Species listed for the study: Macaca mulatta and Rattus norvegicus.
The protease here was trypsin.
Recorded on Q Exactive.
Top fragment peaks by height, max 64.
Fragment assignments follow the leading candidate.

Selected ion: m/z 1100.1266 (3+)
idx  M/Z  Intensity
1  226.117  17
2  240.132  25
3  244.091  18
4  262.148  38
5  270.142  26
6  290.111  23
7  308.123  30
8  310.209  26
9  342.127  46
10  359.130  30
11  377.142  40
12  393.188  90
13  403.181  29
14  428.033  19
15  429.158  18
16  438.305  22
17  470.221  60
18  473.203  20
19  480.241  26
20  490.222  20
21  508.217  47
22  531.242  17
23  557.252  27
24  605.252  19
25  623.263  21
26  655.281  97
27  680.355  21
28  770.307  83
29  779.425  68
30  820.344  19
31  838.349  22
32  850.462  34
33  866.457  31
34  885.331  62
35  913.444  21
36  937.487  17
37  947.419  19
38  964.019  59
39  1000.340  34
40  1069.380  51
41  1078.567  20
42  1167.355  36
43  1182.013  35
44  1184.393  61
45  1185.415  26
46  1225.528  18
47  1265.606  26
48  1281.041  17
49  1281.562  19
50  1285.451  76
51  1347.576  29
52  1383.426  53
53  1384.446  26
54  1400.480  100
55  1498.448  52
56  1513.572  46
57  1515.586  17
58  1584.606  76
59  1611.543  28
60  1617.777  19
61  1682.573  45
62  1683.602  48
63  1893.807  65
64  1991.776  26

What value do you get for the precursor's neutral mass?
With 1.00728 as the proton mass, (m/z − 1.00728) × 3 = 3297.358 Da.

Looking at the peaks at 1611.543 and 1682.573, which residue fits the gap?
The gap comes to 71.030. The residue that fits is alanine (A), residue mass 71.037.

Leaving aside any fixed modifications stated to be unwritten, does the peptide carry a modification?
Yes. To be listed: phosphorylation on S21.

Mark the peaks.
y2 = 262.15, y3 = 393.19, y4 = 508.22, y5 = 655.28, y6 = 770.31, y7 = 885.33, y9 = 1167.36, y11 = 1383.43, y12 = 1498.45, y13 = 1611.54, y14 = 1682.57, y17 = 1991.78, b3 = 308.12, b6 = 623.26, b8 = 838.35, y9-H3PO4 = 1069.38, y11-H3PO4 = 1285.45, y12-H3PO4 = 1400.48, y13-H3PO4 = 1513.57, y14-H3PO4 = 1584.61, y17-H3PO4 = 1893.81, y21-H3PO4++ = 1182.01, y22-H3PO4++ = 1225.53, b3-H2O = 290.11, b4-H2O = 377.14, b5-H2O = 490.22, b6-H2O = 605.25, b8-H2O = 820.34, internal-DQ = 244.09, internal-PLV = 310.21, internal-PDE = 342.13, internal-SSLD = 403.18, internal-SPDE = 429.16, internal-KPLV = 438.31, internal-PDEK = 470.22, internal-PDEKPL = 680.36

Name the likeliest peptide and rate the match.
GYSSLDQSPDEKPLVALDTDS[+79.9663]DDDFDMSR (0.99)